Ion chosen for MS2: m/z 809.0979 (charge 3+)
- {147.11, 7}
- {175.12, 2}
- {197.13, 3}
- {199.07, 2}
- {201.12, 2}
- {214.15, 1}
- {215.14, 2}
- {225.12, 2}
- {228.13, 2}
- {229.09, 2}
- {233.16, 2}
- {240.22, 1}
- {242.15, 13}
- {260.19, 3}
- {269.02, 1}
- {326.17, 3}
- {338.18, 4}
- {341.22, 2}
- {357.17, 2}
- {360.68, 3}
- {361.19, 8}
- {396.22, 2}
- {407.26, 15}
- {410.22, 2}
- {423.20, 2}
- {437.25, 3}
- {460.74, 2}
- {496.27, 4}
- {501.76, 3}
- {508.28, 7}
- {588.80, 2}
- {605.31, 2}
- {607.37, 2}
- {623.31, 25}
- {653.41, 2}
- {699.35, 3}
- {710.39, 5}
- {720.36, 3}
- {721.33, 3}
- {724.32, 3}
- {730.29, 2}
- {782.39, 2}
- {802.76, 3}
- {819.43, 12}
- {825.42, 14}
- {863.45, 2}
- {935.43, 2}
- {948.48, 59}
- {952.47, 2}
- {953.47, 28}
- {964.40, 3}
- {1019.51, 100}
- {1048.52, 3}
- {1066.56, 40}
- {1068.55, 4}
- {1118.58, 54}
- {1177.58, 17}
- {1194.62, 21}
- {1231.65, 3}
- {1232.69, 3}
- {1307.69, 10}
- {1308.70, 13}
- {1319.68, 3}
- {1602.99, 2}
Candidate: SLHVADPVEAVLQLQDCSIFIK
Confidence: 0.99
Molecular formula: C109H177N27O33S | Calculated monoisotopic mass: 2424.2723 Da | Precursor mass error: -0.2 ppm | Matched intensity: 83% | Bonds covered: 19 of 21 | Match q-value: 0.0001 | Protein match: Nuclear mitotic apparatus protein 1 (NUMA1, Q14980) | Position in protein: 17-38 | Organism: Homo sapiens
Ion assignments:
147.11,y1
197.13,internal PV
201.12,b2
214.15,internal LQ-CO
242.15,internal LQ
260.19,y2
326.17,internal PVE
338.18,b3
341.22,internal VLQ
357.17,internal LQD
360.68,b7++
407.26,y3
410.22,b8++
423.20,internal HVAD
437.25,b4
508.28,b5
588.80,y10-H2O++
607.37,y5
623.31,b6
710.39,y6
720.36,b7
819.43,b8
825.42,y7
948.48,b9
953.47,y8
1019.51,b10
1066.56,y9
1118.58,b11
1177.58,y10-NH3
1194.62,y10
1231.65,b12
1307.69,y11

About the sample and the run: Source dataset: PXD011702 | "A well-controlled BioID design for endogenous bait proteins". The sample comes from Homo sapiens. Sample conditions: strain: HCT116; material: cells; treatment: doxorubicin and biotin; dose: doxorubicin 1 µM; biotin 50 µM; time: 24 h; medium: McCoy's 5A with dialyzed FBS; extract: streptavidin enrichment of biotinylated proteins. enzyme=trypsin. The data come from Q Exactive. Fragments with a clear isotope pattern were recalculated as singly charged ions.